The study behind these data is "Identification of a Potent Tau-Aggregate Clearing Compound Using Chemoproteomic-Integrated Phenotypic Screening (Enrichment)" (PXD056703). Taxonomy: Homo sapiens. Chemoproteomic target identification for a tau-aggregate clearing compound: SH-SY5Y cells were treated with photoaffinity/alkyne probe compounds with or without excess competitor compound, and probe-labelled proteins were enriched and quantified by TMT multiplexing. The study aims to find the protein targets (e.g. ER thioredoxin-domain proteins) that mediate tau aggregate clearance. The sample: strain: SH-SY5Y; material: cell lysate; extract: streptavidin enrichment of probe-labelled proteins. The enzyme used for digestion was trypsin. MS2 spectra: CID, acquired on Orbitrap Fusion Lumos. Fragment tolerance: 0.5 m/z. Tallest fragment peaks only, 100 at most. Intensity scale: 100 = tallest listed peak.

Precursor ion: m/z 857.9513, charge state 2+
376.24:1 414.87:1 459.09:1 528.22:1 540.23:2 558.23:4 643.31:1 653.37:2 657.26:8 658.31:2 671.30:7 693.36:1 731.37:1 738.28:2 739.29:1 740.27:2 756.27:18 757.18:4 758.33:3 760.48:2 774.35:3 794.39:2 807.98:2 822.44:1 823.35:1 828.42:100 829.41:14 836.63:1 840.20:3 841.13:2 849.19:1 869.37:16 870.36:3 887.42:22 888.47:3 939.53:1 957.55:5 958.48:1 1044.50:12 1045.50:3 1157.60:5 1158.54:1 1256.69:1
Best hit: SEIEVISEPPEEK[TMT6plex], 99%
Modified residues: a TMT 6/10/11-plex tag on K13
Chemical formula: C72[13C]4H124N15[15N]O28
Theoretical neutral mass: 1713.8876 Da
Precursor mass error: +0.3 ppm
Matched intensity: 76%
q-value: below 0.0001
Protein's organism: Homo sapiens
Precursor neutral mass: 1713.888 Da
Stretches of unproven order: S1-V5, P10-E12
Explained peaks: 376.24 is y1, 731.37 is y4, 828.42 is y5, 957.55 is y6, 1044.50 is y7, 1157.60 is y8, 558.23 is b5, 671.30 is b6, 758.33 is b7, 887.42 is b8, 540.23 is b5-H2O, 653.37 is b6-H2O, 869.37 is b8-H2O, 829.41 is y5 M+1, 870.36 is b8-H2O M+1, 888.47 is b8 M+1, 958.48 is y6 M+1, 1045.50 is y7 M+1, 1158.54 is y8 M+1